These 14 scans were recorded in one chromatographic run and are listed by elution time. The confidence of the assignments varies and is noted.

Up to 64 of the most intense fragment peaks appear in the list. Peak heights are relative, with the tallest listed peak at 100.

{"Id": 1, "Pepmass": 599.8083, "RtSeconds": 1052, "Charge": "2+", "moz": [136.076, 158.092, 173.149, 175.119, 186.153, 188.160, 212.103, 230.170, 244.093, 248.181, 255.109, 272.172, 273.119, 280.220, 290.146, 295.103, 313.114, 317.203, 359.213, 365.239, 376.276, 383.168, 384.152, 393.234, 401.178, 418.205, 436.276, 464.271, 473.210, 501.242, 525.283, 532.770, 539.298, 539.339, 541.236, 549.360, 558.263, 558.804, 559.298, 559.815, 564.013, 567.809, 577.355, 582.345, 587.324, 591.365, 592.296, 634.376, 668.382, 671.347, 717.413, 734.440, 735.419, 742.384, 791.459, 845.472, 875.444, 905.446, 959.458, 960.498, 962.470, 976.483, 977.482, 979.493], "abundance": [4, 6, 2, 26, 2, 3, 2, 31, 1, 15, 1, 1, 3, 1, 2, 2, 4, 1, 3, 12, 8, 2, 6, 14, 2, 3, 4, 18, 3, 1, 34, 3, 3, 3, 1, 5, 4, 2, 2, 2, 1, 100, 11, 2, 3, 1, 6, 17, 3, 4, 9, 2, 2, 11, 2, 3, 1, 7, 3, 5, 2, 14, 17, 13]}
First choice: (tmt)-YALGM(ox)QDR
Confidence: secure, 99%
Formula: C48[13C]4H84N13[15N]O16S; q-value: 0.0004
Peaks accounted for: 136.08 immonium Y, 158.09 y1-17, 175.12 y1, 230.17 cleaved tag, 273.12 y2-17, 290.15 y2, 365.24 a1, 393.23 b1, 401.18 y3-17, 418.21 y3, 436.28 a2, 464.27 b2, 501.24 y4-64, 549.36 a3, 558.26 y5-64, 567.81 precursor-64^2, 577.36 b3, 634.38 b4, 671.35 y6-64, 717.41 b5-64, 742.38 y7-64, 845.47 b6-64, 960.50 b7-64

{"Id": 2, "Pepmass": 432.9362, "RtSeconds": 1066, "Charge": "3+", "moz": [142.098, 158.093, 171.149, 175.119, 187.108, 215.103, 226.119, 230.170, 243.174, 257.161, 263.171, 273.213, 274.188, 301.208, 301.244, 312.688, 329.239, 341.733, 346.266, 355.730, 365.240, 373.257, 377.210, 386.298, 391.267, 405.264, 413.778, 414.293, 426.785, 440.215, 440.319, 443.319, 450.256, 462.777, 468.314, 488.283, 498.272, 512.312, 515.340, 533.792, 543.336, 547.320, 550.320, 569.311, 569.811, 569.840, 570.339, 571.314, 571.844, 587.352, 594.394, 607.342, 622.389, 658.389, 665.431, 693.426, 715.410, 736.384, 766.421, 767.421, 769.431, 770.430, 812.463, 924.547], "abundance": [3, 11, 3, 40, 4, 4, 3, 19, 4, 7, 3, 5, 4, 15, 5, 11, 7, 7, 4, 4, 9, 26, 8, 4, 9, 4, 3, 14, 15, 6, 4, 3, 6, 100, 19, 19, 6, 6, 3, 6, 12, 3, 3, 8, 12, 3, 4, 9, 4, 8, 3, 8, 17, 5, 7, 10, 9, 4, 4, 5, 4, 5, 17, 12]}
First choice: (tmt)-VRPGAVDVVR
Confidence: secure, 99%
Formula: C54[13C]4H102N17[15N]O15; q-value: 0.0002
Peaks accounted for: 158.09 y1-17, 175.12 y1, 187.11 internal VD-28, 215.10 internal VD, 226.12 internal PGA, 230.17 cleaved tag, 243.17 b2^2, 257.16 y2-17, 274.19 y2, 301.24 a1, 329.24 b1, 355.73 b5^2, 373.26 y3, 405.26 b6^2, 440.22 internal PGAVD, 462.78 b7^2, 468.31 b2-17, 488.28 y4, 512.31 b8^2, 587.35 y5, 622.39 b4-17, 658.39 y6, 693.43 b5-17, 715.41 y7, 812.46 y8, 924.55 b7

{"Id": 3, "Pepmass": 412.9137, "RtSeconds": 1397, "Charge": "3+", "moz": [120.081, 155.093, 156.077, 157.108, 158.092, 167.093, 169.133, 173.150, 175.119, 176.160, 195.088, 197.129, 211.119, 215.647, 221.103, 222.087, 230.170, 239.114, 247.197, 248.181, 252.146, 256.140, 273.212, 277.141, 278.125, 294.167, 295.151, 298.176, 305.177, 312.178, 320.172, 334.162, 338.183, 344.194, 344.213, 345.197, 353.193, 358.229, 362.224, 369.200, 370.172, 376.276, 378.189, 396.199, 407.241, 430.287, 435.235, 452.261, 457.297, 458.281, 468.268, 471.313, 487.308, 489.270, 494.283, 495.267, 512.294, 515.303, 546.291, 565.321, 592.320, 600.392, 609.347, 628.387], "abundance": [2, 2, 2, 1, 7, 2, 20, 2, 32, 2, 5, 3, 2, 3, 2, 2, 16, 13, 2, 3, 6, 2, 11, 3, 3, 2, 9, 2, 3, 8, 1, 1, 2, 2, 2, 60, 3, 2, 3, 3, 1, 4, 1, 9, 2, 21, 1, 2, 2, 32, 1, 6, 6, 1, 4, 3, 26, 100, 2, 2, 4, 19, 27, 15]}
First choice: (tmt)-DIGLPVTHR
Confidence: secure, 99%
Formula: C52[13C]4H94N15[15N]O15; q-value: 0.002
Peaks accounted for: 157.11 y1-18, 158.09 y1-17, 169.13 internal PV-28, 175.12 y1, 197.13 internal PV, 211.12 internal TH-28, 221.10 internal TH-18, 230.17 cleaved tag, 239.11 internal TH, 294.17 y2-18, 295.15 y2-17, 298.18 internal PVT, 305.18 y5^2, 312.18 y2, 320.17 internal VTH-18, 338.18 internal VTH, 345.20 b1, 396.20 y3-17, 407.24 precursor-17^3, 430.29 a2, 435.24 internal PVTH, 458.28 b2, 487.31 a3, 494.28 y4-18, 495.27 y4-17, 512.29 y4, 515.30 b3, 592.32 y5-17, 600.39 a4, 609.35 y5, 628.39 b4

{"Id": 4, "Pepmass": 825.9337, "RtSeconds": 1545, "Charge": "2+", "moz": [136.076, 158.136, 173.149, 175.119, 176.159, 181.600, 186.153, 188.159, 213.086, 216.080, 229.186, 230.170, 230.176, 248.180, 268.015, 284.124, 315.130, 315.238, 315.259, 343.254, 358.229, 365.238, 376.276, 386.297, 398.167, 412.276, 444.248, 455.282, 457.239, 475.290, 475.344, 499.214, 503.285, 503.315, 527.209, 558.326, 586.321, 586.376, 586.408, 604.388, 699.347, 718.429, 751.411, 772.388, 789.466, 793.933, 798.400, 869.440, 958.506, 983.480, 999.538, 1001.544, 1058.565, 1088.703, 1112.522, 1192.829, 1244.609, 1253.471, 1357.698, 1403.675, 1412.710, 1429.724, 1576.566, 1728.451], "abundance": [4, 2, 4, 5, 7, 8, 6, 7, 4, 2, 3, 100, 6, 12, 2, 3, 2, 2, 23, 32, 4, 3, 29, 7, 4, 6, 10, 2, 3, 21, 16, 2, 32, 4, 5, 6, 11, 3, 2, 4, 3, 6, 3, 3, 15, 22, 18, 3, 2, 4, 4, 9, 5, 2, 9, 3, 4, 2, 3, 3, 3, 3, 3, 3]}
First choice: (tmt)-LC(cam)M(ox)PDANEVK(tmt)
Confidence: secure, 99%
Formula: C64[13C]8H121N15[15N]2O22S2; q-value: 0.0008
Peaks accounted for: 230.17 cleaved tag, 284.12 internal PDA, 315.13 internal ANE, 315.26 a1, 343.25 b1, 376.28 y1, 398.17 internal PDAN, 475.29 a2, 475.34 y2, 503.29 b2, 527.21 internal PDANE, 586.32 b3-64, 586.38 y3-18, 604.39 y3, 718.43 y4, 789.47 y5, 793.93 precursor-64^2, 798.40 b5-64, 869.44 b6-64, 983.48 b7-64, 1001.54 y7, 1112.52 b8-64, 1244.61 y9-64

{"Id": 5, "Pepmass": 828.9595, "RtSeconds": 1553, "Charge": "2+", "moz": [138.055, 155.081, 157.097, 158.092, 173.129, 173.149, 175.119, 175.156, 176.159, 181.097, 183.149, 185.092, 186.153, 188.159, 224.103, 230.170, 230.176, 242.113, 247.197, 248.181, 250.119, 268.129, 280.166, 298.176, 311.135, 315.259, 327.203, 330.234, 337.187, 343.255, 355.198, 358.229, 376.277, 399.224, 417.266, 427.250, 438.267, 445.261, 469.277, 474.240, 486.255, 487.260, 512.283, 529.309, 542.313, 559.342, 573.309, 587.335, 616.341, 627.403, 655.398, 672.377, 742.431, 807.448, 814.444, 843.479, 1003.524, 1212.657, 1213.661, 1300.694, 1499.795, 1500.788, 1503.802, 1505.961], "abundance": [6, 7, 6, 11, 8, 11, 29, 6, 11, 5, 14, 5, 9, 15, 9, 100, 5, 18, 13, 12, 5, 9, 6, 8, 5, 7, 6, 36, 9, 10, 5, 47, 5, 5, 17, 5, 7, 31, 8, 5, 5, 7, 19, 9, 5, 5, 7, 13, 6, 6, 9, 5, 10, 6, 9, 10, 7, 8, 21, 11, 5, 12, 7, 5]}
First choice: (tmt)-QSPISTPTSPGSLR
Confidence: secure, 99%
Formula: C68[13C]4H122N19[15N]O24; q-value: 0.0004
Peaks accounted for: 158.09 y1-17, 175.12 y1, 224.10 internal SPG-18, 230.17 cleaved tag, 242.11 internal SPG, 280.17 internal SPI-18, 298.18 internal SPI, 330.23 a1, 355.20 internal PGSL, 358.23 b1, 399.22 internal PIST, 417.27 a2, 427.25 b2-18, 445.26 b2, 512.28 y5-17, 529.31 y5, 542.31 b3, 616.34 y6, 627.40 a4, 655.40 b4, 742.43 b5, 814.44 y8, 843.48 b6, 1212.66 y12

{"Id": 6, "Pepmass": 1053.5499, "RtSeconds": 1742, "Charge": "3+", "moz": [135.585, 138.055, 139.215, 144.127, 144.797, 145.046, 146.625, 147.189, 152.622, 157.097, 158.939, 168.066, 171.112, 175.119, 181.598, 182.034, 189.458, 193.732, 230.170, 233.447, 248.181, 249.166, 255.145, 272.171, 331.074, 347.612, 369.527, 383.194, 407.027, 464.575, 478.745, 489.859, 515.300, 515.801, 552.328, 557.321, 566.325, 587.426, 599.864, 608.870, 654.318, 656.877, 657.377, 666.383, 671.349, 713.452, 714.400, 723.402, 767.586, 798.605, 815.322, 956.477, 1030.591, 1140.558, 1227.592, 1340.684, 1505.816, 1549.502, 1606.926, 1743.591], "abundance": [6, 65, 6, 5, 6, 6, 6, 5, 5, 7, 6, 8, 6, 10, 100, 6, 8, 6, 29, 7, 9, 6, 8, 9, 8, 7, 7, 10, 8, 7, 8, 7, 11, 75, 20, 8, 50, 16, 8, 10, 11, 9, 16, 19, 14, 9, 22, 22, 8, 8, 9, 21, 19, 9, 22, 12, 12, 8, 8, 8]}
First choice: (tmt)-K(tmt)QAEDTISNASSQLSSPPTSPQSSPR
Confidence: probable, 90%
Formula: C126[13C]8H222N36[15N]2O49; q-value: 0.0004
Peaks accounted for: 175.12 y1, 230.17 cleaved tag, 255.15 y2-17, 272.17 y2, 383.19 internal SPPT, 478.75 y9^2, 515.80 b5^2, 557.32 b6-18^2, 566.33 b6^2, 587.43 b1, 654.32 y6-17, 657.38 b8-18^2, 666.38 b8^2, 671.35 y6, 714.40 b9-18^2, 723.40 b9^2, 956.48 y9, 1030.59 b5, 1140.56 y11, 1227.59 y12, 1340.68 y13

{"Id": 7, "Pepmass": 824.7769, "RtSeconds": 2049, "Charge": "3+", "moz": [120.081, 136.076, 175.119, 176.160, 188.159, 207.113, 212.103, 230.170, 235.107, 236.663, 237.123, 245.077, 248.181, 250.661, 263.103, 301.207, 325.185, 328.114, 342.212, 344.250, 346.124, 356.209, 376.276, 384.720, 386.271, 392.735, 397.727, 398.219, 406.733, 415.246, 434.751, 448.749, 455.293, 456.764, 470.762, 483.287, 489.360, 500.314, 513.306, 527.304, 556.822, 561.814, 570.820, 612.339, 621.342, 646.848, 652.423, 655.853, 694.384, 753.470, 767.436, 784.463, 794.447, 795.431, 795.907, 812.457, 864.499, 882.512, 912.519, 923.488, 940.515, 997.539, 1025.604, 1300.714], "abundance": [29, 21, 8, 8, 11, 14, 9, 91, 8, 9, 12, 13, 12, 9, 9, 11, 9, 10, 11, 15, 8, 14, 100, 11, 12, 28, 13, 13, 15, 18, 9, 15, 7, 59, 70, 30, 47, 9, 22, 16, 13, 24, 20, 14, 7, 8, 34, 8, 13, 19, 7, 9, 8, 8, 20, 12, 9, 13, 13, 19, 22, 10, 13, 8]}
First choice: (tmt)-RNPNTQLSTSFDETYIK(tmt)
Confidence: secure, 99%
Formula: C103[13C]8H176N26[15N]2O35; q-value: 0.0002
Peaks accounted for: 120.08 immonium F, 136.08 immonium Y, 207.11 internal SF-28, 212.10 internal NP, 230.17 cleaved tag, 235.11 internal SF, 245.08 internal DE, 250.66 b2^2, 263.10 internal FD, 328.11 internal DET-18, 346.12 internal DET, 356.21 b4^2, 376.28 y1, 386.27 b1, 397.73 b5-18^2, 398.22 b5-17^2, 406.73 b5^2, 470.76 b6^2, 483.29 b2-17, 489.36 y2, 500.31 b2, 527.30 b7^2, 561.81 b8-18^2, 570.82 b8^2, 612.34 b9-18^2, 621.34 b9^2, 652.42 y3, 655.85 b10-18^2, 694.38 b4-17, 753.47 y4, 784.46 a5, 794.45 b5-18, 795.43 b5-17, 795.91 b12^2, 812.46 b5, 864.50 y5-18, 882.51 y5, 912.52 a6, 923.49 b6-17, 940.52 b6, 997.54 y6

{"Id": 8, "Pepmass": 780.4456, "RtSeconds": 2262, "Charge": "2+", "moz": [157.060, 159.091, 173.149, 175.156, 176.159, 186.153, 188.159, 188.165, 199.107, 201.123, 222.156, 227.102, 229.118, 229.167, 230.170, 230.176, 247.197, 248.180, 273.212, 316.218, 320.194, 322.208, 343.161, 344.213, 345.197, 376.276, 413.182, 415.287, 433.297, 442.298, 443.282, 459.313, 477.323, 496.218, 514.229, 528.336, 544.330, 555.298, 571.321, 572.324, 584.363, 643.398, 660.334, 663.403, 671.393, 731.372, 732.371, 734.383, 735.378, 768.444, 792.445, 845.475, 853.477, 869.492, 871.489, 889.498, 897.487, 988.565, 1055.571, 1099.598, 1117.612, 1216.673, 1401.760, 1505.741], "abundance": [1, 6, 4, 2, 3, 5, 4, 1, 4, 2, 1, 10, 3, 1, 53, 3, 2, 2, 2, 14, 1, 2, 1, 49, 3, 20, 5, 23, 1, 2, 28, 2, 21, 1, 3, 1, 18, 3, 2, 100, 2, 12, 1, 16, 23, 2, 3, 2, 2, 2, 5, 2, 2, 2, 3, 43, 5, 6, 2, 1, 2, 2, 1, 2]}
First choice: (tmt)-NVEVPEWTK(tmt)
Confidence: secure, 99%
Formula: C66[13C]8H116N14[15N]2O20; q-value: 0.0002
Peaks accounted for: 159.09 immonium W, 199.11 internal PE-28, 201.12 internal VE-28, 227.10 internal PE, 229.12 internal VE, 230.17 cleaved tag, 316.22 a1, 344.21 b1, 376.28 y1, 413.18 internal PEW, 415.29 a2, 443.28 b2, 459.31 y2-18, 477.32 y2, 514.23 internal PEWT, 544.33 a3, 555.30 b3-17, 572.32 b3, 643.40 a4, 663.40 y3, 671.39 b4, 768.44 b5, 792.45 y4, 869.49 a6, 871.49 y5-18, 889.50 y5, 897.49 b6, 988.57 y6, 1099.60 y7-18, 1117.61 y7, 1216.67 y8

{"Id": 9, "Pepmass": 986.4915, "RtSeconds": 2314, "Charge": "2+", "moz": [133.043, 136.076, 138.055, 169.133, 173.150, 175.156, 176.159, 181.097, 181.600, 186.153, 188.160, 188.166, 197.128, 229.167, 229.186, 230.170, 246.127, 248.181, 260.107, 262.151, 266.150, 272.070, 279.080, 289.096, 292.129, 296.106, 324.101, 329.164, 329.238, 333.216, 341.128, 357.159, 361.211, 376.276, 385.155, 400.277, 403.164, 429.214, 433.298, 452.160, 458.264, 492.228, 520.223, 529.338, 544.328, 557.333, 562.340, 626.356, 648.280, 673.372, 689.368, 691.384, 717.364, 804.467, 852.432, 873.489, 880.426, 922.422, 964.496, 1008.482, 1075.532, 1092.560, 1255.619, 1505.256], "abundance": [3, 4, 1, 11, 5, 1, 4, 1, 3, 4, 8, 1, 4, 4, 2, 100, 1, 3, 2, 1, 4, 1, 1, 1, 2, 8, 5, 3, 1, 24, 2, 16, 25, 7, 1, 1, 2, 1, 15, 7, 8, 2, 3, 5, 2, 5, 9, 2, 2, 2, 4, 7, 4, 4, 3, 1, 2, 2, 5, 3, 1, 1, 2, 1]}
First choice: (tmt)-MPVC(cam)YQC(cam)LEEGK(tmt)
Confidence: secure, 99%
Formula: C79[13C]8H140N18[15N]2O25S3; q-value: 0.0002
Peaks accounted for: 133.04 immonium C(cam), 136.08 immonium Y, 230.17 cleaved tag, 333.22 a1, 357.16 internal PVC(cam), 361.21 b1, 376.28 y1, 385.16 internal C(cam)LE-18, 403.16 internal C(cam)LE, 433.30 y2, 452.16 internal C(cam)YQ, 458.26 b2, 520.22 internal PVC(cam)Y, 529.34 a3, 544.33 y3-18, 557.33 b3, 562.34 y3, 648.28 internal PVC(cam)YQ, 673.37 y4-18, 689.37 a4, 691.38 y4, 717.36 b4, 804.47 y5, 852.43 a5, 880.43 b5, 964.50 y6, 1008.48 b6, 1075.53 y7-17, 1092.56 y7, 1255.62 y8

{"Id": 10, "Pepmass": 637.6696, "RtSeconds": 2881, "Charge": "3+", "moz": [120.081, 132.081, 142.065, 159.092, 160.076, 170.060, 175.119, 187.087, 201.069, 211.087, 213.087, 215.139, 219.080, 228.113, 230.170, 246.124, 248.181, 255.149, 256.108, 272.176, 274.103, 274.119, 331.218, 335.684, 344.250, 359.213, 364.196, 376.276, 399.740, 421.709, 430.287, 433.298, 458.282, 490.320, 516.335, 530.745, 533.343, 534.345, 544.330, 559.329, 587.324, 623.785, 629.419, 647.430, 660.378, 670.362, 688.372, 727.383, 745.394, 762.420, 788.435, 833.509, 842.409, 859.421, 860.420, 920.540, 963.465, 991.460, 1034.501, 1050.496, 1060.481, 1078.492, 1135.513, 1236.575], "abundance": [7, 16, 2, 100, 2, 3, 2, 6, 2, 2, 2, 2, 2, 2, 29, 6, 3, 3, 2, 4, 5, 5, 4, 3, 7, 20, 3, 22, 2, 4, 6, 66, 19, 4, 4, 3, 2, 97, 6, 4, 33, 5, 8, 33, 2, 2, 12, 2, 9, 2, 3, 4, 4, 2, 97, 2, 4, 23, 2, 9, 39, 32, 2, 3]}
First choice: (tmt)-EVETGDMSWLTGK(tmt)
Confidence: secure, 99%
Formula: C78[13C]8H137N17[15N]2O27S; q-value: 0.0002
Peaks accounted for: 159.09 immonium W, 201.07 internal MS-18, 215.14 internal LT, 219.08 internal MS, 230.17 cleaved tag, 246.12 internal SW-28, 256.11 internal SW-18, 274.10 internal TGD, 274.12 internal SW, 331.22 a1, 359.21 b1, 376.28 y1, 430.29 a2, 433.30 y2, 458.28 b2, 516.34 y3-18, 534.35 y3, 559.33 a3, 587.32 b3, 629.42 y4-18, 647.43 y4, 660.38 a4, 670.36 b4-18, 688.37 b4, 727.38 b5-18, 745.39 b5, 833.51 y5, 842.41 b6-18, 860.42 b6, 920.54 y6, 963.47 a7, 991.46 b7, 1050.50 a8, 1060.48 b8-18, 1078.49 b8

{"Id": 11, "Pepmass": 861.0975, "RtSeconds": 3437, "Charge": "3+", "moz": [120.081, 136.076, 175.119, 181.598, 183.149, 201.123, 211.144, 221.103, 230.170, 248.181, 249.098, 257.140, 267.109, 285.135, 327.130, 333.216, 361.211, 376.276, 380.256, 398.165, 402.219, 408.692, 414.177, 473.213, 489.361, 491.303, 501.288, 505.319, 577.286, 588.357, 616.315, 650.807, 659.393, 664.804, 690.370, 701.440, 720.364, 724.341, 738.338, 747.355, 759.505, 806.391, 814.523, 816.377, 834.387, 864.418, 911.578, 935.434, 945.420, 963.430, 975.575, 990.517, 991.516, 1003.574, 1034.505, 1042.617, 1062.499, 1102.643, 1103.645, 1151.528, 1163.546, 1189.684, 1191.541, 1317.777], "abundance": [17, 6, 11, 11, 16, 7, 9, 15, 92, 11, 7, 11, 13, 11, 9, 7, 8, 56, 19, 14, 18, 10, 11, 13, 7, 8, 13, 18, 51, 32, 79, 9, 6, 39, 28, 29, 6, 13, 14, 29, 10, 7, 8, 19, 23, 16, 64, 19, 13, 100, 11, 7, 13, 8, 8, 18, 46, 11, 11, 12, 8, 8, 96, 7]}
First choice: (tmt)-GDVDMSEVEHFMPILM(ox)EK(tmt)
Confidence: probable, 95%
Formula: C107[13C]8H183N23[15N]2O35S3; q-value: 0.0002
Peaks accounted for: 120.08 immonium F, 183.15 internal PI-28, 211.14 internal PI, 230.17 cleaved tag, 249.10 internal EH-18, 257.14 internal HF-28, 267.11 internal EH, 285.14 internal HF, 376.28 y1, 402.22 b2, 414.18 internal EHF, 501.29 b3, 505.32 y2, 588.36 y3-64, 616.32 b4, 664.80 b10^2, 701.44 y4-64, 738.34 b11^2, 747.36 b5, 806.39 a6, 814.52 y5-64, 816.38 b6-18, 834.39 b6, 911.58 y6-64, 935.43 a7, 945.42 b7-18, 963.43 b7, 975.58 y6, 1034.51 a8, 1042.62 y7-64, 1062.50 b8, 1163.55 a9, 1189.68 y8-64, 1191.54 b9

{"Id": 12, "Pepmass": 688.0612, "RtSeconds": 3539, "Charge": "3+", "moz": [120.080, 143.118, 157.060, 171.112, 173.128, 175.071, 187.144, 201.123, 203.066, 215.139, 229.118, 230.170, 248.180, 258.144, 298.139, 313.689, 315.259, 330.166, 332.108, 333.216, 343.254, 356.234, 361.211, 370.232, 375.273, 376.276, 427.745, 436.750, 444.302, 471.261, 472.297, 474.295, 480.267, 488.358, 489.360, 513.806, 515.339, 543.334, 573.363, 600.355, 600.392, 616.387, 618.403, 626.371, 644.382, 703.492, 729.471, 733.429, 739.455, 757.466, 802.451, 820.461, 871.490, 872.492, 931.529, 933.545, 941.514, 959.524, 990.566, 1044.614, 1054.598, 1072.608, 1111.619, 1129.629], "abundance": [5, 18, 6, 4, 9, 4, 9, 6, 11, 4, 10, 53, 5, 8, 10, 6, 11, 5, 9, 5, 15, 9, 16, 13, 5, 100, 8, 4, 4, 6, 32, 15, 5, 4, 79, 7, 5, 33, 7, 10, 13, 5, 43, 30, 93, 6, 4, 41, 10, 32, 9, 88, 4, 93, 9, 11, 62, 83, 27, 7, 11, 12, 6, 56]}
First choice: (tmt)-IEATLDSLGISDELK(tmt)
Confidence: secure, 99%
Formula: C85[13C]8H158N18[15N]2O31; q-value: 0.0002
Peaks accounted for: 143.12 internal LG-28, 171.11 internal LG, 173.13 internal SL-28, 175.07 internal DS-28, 187.14 internal TL-28, 201.12 internal SL, 203.07 internal DS, 215.14 internal TL, 229.12 internal LD, 230.17 cleaved tag, 258.14 internal SLG, 315.26 a1, 330.17 internal TLD, 332.11 internal SDE, 343.25 b1, 376.28 y1, 444.30 a2, 472.30 b2, 489.36 y2, 515.34 a3, 543.33 b3, 600.39 y3-18, 616.39 a4, 618.40 y3, 626.37 b4-18, 644.38 b4, 729.47 a5, 733.43 y4, 739.46 b5-18, 757.47 b5, 802.45 y5-18, 820.46 y5, 872.49 b6, 931.53 a7, 933.55 y6, 941.51 b7-18, 959.52 b7, 990.57 y7, 1044.61 a8, 1054.60 b8-18, 1072.61 b8, 1111.62 b9-18, 1129.63 b9

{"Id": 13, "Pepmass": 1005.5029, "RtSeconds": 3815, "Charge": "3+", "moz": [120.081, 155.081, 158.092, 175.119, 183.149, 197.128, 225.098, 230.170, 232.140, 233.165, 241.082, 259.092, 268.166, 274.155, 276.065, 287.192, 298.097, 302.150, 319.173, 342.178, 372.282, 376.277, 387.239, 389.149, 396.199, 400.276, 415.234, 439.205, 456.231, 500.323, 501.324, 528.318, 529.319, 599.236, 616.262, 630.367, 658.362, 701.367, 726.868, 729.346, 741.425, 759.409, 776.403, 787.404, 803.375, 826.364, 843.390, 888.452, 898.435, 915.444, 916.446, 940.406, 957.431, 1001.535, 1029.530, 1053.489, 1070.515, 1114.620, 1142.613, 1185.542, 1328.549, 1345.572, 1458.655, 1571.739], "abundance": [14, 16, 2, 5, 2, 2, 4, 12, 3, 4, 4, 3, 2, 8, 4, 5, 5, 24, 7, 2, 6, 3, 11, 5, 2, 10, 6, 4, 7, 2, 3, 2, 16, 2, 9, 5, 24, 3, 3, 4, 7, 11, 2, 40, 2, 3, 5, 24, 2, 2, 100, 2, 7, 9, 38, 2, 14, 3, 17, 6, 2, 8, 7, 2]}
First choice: (tmt)-GIEEEEILPGFILC(cam)DLNNLC(cam)HSGR
Confidence: secure, 99%
Formula: C127[13C]4H209N34[15N]O42S2; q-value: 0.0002
Peaks accounted for: 120.08 immonium F, 155.08 internal PG, 158.09 y1-17, 175.12 y1, 225.10 internal HS, 230.17 cleaved tag, 232.14 y2, 241.08 internal EE-18, 259.09 internal EE, 268.17 internal LPG, 276.07 internal C(cam)D, 287.19 b1, 298.10 internal C(cam)H, 302.15 internal PGF, 319.17 y3, 342.18 internal LNN, 372.28 a2, 389.15 internal LC(cam)D, 400.28 b2, 415.23 internal LPGF, 439.21 y4-17, 456.23 y4, 501.32 a3, 528.32 internal PGFIL, 529.32 b3, 599.24 y5-17, 616.26 y5, 630.37 a4, 658.36 b4, 729.35 y6, 759.41 a5, 787.40 b5, 826.36 y7-17, 843.39 y7, 888.45 a6, 898.44 b6-18, 916.45 b6, 940.41 y8-17, 957.43 y8, 1001.54 a7, 1029.53 b7, 1053.49 y9-17, 1070.52 y9, 1114.62 a8, 1142.61 b8, 1185.54 y10, 1328.55 y11-17, 1345.57 y11, 1458.66 y12, 1571.74 y13

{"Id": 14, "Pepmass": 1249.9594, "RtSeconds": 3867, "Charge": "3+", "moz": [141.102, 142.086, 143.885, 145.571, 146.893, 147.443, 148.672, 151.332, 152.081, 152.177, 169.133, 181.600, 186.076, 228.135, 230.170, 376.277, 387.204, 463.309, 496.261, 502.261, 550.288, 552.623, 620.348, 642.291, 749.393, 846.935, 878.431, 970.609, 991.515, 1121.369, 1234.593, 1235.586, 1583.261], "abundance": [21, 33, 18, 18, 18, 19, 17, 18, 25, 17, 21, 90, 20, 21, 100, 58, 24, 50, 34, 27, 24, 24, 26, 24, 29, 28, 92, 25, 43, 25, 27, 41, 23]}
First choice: (tmt)-TTTSEELEDMLESGNPAIFASGIIM(ox)DSSISK(tmt)
Confidence: uncertain, 45%
Lower-ranked matches: (tmt)-TTTSEELEDM(ox)LESGNPAIFASGIIMDSSISK(tmt) (outside chance, 15%); something unlisted (uncertain, 40%)
Peaks accounted for, taking the likeliest candidate: 230.17 cleaved tag, 376.28 y1, 463.31 y2, 620.35 b4, 749.39 b5, 878.43 b6, 991.52 b7, 1235.59 b9

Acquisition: The origin of the sample is Rattus norvegicus. Sample details: material: whole brain. The proteins had been digested by trypsin. These are HCD spectra acquired on Orbitrap Fusion.